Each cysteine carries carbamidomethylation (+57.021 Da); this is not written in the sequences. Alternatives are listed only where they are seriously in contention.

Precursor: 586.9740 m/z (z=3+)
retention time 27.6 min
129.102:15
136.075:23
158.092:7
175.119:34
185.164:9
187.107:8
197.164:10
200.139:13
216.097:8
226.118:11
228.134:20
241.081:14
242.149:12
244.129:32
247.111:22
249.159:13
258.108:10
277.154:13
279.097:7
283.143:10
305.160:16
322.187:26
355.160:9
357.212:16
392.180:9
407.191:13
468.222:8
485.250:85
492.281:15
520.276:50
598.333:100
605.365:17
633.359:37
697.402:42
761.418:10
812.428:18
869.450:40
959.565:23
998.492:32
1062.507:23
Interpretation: KDYIIQEGDVLYFR
P(correct): 99%
Chemical formula: C82H123N19O24
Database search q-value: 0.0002
Protein: GTP-dependent nucleic acid-binding protein EngD (COPRO5265_1291, B5Y9Z6)
Taxon: Coprothermobacter proteolyticus
Order not shown by the fragments: K1-D2
Annotation: 175.119 -> y1; 322.187 -> y2; 485.250 -> y3; 598.333 -> y4; 697.402 -> y5; 812.428 -> y6; 869.450 -> y7; 998.492 -> y8; 244.129 -> b2; 407.191 -> b3; 520.276 -> b4; 633.359 -> b5; 761.418 -> b6; 1062.507 -> b9; 158.092 -> y1-NH3; 305.160 -> y2-NH3; 468.222 -> y3-NH3; 226.118 -> b2-H2O; 492.281 -> a4; 605.365 -> a5; 242.149 -> internal IQ; 249.159 -> internal YI-CO; 258.108 -> internal QE; 277.154 -> internal YI; 279.097 -> internal DY; 392.180 -> internal DYI; 136.075 -> imm. Y

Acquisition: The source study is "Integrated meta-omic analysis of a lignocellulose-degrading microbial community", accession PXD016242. Recorded for this sample: organism: SEM1b microbial consortium (Ruminiclostridium thermocellum, Coprothermobacter proteolyticus, Methanothermobacter thermautotrophicus and others); material: cells from culture; medium: spruce cellulose medium; time: 18 h. Peptides were generated by digestion with trypsin. Tandem mass spectra were obtained on Q Exactive by means of HCD fragmentation.